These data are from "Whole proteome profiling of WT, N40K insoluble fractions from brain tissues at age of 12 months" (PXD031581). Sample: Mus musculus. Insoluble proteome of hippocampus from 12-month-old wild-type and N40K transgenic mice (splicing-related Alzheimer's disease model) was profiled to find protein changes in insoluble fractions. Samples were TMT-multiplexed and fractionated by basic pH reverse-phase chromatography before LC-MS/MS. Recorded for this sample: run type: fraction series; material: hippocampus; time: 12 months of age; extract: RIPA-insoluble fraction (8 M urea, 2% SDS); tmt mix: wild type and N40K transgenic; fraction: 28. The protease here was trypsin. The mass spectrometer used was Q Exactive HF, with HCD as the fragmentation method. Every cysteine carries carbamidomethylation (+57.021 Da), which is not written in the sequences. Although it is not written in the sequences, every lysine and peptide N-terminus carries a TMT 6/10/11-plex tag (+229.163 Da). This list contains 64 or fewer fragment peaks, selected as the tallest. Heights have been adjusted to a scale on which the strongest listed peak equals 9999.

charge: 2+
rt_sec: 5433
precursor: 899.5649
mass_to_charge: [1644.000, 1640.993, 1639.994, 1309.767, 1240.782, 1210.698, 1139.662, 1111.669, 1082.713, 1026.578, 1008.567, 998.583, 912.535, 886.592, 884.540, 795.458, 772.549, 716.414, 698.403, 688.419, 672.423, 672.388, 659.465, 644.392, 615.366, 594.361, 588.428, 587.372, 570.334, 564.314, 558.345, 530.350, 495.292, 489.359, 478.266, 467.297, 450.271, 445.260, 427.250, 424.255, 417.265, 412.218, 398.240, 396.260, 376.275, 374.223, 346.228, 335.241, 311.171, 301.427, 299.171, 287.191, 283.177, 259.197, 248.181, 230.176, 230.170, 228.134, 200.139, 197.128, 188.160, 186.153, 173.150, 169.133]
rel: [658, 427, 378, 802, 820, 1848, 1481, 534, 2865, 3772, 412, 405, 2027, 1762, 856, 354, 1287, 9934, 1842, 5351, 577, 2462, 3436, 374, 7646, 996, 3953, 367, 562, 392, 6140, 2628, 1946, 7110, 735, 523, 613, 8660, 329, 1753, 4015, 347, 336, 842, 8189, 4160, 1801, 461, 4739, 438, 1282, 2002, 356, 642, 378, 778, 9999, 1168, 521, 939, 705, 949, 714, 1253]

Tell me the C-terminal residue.
Lysine, K.

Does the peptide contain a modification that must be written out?
None to report.

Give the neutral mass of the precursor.
1797.115 Da, from (m/z − 1.00728) × 2.

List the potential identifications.
GSALGTPVNLAVLK 0.99

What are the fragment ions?
230.170 [intact tag]; 716.414 [b6]; 445.260 [b3]; 376.275 [y1]; 615.366 [b5]; 489.359 [y2]; 558.345 [b4]; 688.419 [a6]; 311.171 [int(PVN)]; 374.223 [b2]; 417.265 [a3]; 588.428 [y3]; 1026.578 [b9]; 659.465 [y4]; 1082.713 [y8]; 530.350 [a4]; 912.535 [b8]; 287.191 [b1]; 495.292 [int(PVNLA)]; 1210.698 [b11]; 698.403 [b6-H2O]; 346.228 [a2]; 886.592 [y6]; 424.255 [int(PVNL)]; 1139.662 [b10]; 772.549 [y5]; 299.171 [int(NLA)]; 169.133 [int(PV-CO)]; 228.134 [int(NL)]; 594.361 [int(PVNLAV)]; 197.128 [int(PV)]; 884.540 [a8]; 1240.782 [y10]; 1309.767 [b12]; 259.197 [a1]; 1111.669 [a10]; 200.139 [int(NL-CO)]; 1008.567 [b9-H2O]; 998.583 [a9]; 587.372 [a5]; 795.458 [b7-H2O]; 412.218 [int(TPVN)]; 398.240 [int(VNLA)]; 427.250 [b3-H2O]

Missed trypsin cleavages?
The peptide contains none.

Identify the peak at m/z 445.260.
m/z 445.260 is identified as b3, representing the first 3 residues (GSA), charge 1+.

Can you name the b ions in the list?
b1, b2, b3, b4, b5, b6, b8, b9, b10, b11 and b12.